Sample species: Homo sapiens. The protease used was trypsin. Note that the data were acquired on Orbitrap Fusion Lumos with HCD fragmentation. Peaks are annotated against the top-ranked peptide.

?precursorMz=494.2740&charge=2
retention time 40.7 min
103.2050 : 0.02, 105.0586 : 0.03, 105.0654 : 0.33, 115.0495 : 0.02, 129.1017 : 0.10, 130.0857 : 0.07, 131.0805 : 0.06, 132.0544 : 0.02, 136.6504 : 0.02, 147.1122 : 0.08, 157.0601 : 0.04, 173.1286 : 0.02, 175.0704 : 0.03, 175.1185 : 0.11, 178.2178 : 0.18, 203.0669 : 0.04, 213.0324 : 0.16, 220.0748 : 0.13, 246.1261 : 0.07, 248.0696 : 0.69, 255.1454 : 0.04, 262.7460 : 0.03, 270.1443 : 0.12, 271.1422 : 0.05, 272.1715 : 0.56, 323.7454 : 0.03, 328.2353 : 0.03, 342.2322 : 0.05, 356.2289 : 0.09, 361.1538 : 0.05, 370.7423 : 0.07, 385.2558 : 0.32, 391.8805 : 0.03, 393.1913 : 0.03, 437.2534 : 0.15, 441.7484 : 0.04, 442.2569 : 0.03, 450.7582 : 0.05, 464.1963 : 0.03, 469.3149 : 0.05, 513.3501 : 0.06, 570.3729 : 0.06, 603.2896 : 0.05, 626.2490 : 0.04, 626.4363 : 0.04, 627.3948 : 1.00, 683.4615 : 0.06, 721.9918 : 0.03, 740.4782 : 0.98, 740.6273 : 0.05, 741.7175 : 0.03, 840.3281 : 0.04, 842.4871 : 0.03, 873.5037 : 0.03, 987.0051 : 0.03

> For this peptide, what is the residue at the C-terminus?
Arginine (R).

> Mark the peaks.
- 175.1185: y1 +R
- 272.1715: y2 +P
- 385.2558: y3 +I
- 627.3948: y4 +K[GG]
- 740.4782: y5 +I
- 370.7423: y5++
- 450.7582: y6++ +C[Carbamidomethyl]
- 248.0696: b2 +SC[Carbamidomethyl]
- 361.1538: b3 +I
- 603.2896: b4 +K[GG]
- 255.1454: y2-NH3
- 220.0748: a2
- 328.2353: IK[GG]-CO internal
- 356.2289: IK[GG] internal
- 469.3149: IK[GG]I internal

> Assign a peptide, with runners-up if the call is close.
SC[Carbamidomethyl]IK[GG]IPR (very high)

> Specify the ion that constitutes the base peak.
The ion y4 accounts for m/z 627.3948: the last 4 residues (KIPR), charge 1+.